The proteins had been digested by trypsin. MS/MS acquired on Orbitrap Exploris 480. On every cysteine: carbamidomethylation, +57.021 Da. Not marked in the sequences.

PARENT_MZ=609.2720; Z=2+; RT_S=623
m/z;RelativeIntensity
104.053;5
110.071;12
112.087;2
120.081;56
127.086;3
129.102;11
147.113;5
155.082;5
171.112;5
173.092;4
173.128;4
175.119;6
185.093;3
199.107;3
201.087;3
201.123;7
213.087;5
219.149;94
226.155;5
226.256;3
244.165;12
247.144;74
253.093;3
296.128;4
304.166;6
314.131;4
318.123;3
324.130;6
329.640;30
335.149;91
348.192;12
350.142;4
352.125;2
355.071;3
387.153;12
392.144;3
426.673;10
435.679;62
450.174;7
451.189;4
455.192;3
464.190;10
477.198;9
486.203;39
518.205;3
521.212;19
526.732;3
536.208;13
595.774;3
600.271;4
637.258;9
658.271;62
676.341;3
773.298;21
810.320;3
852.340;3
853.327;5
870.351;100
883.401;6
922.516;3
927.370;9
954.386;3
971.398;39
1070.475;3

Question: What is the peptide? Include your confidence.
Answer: FVTPDHADCR
Est. probability: 99%

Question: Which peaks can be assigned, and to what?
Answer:
110.07 immonium H
112.09 immonium R-NH3
120.08 immonium F
171.11 internal TP-CO
173.13 internal VT-CO
175.12 y1
185.09 internal PD-CO
199.11 internal TP
201.12 internal VT
213.09 internal PD
219.15 a2
247.14 b2
253.09 internal DH
314.13 internal TPD
318.12 y2-NH3
324.13 internal DHA
329.64 y5 2+
335.15 y2
348.19 b3
350.14 internal PDH
387.15 y6 2+
426.67 y7-H2O 2+
435.68 y7 2+
450.17 y3
477.20 y8-H2O 2+
486.20 y8 2+
521.21 y4
526.73 y9-H2O 2+
536.21 internal PDHAD
600.27 p-H2O 2+
658.27 y5
773.30 y6
852.34 y7-H2O
853.33 y7-NH3
870.35 y7
883.40 b8
971.40 y8
1070.48 y9

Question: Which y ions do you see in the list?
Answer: y1, y2, y3, y4, y5, y6, y7, y8 and y9.

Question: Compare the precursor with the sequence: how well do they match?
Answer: The calculated value is m/z 609.2720, and the resulting error is 0.0 ppm.

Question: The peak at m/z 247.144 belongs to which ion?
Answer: The ion b2 gives the peak at m/z 247.144; it corresponds to the first 2 residues (FV), charge 1+.

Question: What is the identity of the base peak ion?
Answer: m/z 870.351: y7, the last 7 residues (PDHADCR), charge 1+.